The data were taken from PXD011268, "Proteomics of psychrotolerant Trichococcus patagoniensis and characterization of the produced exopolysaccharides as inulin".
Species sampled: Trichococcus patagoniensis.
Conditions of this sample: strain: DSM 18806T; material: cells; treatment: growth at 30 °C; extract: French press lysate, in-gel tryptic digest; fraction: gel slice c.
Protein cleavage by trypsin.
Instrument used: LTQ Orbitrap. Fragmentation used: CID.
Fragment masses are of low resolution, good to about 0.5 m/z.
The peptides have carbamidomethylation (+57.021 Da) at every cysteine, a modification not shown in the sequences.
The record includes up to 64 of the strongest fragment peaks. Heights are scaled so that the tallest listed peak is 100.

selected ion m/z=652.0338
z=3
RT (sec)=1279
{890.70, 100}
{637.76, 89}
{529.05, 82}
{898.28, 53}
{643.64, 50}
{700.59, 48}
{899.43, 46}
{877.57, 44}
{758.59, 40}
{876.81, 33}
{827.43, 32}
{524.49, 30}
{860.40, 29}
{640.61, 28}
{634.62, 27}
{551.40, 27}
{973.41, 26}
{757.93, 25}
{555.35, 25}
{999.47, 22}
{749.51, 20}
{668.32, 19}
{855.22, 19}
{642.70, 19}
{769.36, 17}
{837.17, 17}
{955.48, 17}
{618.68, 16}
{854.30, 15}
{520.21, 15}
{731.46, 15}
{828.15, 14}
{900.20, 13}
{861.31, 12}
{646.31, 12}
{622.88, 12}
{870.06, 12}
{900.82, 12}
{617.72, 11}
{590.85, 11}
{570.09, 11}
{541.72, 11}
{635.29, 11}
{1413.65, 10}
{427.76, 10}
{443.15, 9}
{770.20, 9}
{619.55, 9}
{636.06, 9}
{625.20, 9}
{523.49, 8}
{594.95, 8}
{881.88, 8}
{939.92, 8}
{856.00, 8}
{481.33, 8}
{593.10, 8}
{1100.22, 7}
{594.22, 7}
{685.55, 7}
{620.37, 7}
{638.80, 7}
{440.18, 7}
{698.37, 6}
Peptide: ALVRDITETTGQQPIRR
ID confidence: firm, 99%
Cleavages seen: 10 of 16; Precursor neutral mass: 1953.080 Da; Residues whose order the peaks leave open: A1-L2, V3-R4, G11-Q13, P14-R16
Identified fragments: {"y7++": 427.76, "b4+": 440.18, "y9++": 529.05, "b10-H2O++": 541.72, "b5+": 555.35, "y15+++": 590.85, "y10++": 593.10, "y11++ or b12++": 643.64, "b6+": 668.32, "b13-H2O++": 698.37, "y12++": 700.59, "y13++": 757.93, "b7+": 769.36, "b7+ M+1": 770.20, "y7+": 854.30, "b16++": 890.70, "b8+": 898.28, "y8+": 955.48, "b9+": 999.47, "b13+": 1413.65}